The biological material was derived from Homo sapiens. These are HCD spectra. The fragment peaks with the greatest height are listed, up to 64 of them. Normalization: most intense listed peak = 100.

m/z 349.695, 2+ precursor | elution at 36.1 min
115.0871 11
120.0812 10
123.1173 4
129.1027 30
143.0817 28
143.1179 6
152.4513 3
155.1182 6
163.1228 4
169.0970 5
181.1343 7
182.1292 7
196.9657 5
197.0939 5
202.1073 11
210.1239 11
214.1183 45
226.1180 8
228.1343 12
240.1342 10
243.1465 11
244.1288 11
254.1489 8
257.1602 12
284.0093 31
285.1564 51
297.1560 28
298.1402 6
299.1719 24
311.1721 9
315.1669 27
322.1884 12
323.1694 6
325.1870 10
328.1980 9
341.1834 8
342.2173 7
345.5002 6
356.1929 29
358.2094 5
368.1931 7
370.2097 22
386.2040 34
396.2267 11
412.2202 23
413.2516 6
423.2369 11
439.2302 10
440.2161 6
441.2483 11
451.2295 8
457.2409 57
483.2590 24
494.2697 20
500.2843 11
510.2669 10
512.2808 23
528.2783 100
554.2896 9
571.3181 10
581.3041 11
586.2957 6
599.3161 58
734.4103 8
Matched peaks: 129.1027 [y1-H2O+]; 143.0817 [a2+]; 214.1183 [a3+]; 341.1834 [p-NH3++]
Shortlist:
  (ac)-AGAAAAPK	toss-up, 60%